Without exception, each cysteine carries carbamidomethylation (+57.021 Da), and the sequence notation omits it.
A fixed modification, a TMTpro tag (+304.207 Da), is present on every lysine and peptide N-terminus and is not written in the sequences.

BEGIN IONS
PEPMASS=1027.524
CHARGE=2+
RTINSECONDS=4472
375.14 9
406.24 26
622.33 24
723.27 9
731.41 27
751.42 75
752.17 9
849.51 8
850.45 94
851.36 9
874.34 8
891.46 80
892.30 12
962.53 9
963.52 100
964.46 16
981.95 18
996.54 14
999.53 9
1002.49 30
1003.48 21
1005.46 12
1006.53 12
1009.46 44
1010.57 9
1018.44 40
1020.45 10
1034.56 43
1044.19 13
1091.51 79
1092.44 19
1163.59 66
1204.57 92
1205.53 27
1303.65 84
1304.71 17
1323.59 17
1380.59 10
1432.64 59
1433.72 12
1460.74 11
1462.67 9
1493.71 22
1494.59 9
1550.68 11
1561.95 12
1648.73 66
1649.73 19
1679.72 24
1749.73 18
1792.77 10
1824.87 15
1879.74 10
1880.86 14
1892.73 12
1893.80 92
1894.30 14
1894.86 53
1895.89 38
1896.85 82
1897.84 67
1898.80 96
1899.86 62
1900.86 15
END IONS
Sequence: TSEEVLAECGLGELSR (confidence 0.99)
Modified residues: only the fixed ones
Formula: C79[13C]7H145N21[15N]2O32S
Theoretical neutral mass: 2053.0322 Da
Matched intensity: 61%
Backbone bonds with an ion: 13 of 15
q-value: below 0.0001
Protein: Putative ABC transporter ATP-binding protein (KY5_3245c, A0A291Q9V4)
Organism: Streptomyces formicae
Precursor neutral mass: 2053.033 Da
Stretches of unproven order: S2-E3, S15-R16
Fragment annotation:
375.14: y3
731.41: y7
891.46: y8
1020.45: y9
1091.51: y10
1204.57: y11
1303.65: y12
1432.64: y13
1648.73: y15
406.24: b1
622.33: b3
751.42: b4
850.45: b5
963.52: b6
1034.56: b7
1163.59: b8
1323.59: b9
1380.59: b10
1493.71: b11
1550.68: b12
1679.72: b13
1792.77: b14
874.34: y8-NH3
1002.49: y9-H2O
1018.44: p-H2O++
851.36: b5 iso1
892.30: y8 iso1
964.46: b6 iso1
1092.44: y10 iso1
1205.53: y11 iso1
1304.71: y12 iso1
1433.72: y13 iso1
1494.59: b11 iso1
1649.73: y15 iso1

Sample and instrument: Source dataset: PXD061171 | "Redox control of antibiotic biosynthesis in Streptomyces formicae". Source species: Streptomyces formicae. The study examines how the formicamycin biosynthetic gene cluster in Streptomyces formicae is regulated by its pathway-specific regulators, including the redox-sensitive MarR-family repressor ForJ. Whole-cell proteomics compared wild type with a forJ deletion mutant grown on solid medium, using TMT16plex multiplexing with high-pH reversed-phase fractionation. Sample conditions: material: whole-cell biomass; medium: SFM agar; time: 5 days growth. Peptides were produced with trypsin as the protease. The fragmentation method was CID, and the measurements were made on Orbitrap Eclipse. Expect fragment mass errors of up to 0.5 m/z.